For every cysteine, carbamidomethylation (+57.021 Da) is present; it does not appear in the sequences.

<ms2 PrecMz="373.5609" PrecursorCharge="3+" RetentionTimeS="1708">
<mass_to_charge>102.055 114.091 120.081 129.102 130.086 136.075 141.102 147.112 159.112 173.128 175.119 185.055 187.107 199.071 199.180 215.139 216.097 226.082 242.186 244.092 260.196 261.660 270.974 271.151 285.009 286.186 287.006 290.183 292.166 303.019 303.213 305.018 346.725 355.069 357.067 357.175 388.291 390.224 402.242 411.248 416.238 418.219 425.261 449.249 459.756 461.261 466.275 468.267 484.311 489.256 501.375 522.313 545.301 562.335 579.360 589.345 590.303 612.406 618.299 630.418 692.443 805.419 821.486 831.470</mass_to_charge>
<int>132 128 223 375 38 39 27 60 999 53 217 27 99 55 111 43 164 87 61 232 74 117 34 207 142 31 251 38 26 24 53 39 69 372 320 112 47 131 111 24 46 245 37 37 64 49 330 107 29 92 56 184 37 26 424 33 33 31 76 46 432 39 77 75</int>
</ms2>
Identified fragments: {"y1": 147.11, "y2": 260.20, "y3": 388.29, "y4": 501.38, "y5": 630.42, "b2": 271.15, "b3": 418.22, "b4": 489.26, "b5": 618.30, "y1-H2O": 129.10, "y1-NH3": 130.09, "y2-H2O": 242.19, "y5-H2O": 612.41, "a3": 390.22, "a4": 461.26, "a5": 590.30, "immonium E": 102.06, "immonium F": 120.08}
What it could be:
1. RNFAELKIK - confident
Formula: C51H87N15O13
Explained intensity: 25%
Cleavages seen: 7 of 8
Precursor neutral mass: 1117.661 Da
Order taken from the database: R1-N2

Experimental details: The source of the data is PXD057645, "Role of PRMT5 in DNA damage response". Organism(s): Homo sapiens. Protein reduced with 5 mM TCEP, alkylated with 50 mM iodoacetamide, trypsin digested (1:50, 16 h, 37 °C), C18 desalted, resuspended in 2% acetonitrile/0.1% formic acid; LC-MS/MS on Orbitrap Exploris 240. Sample details: treatment: untreated. The digest was prepared with trypsin. Recorded with HCD fragmentation (instrument: Orbitrap Exploris 240).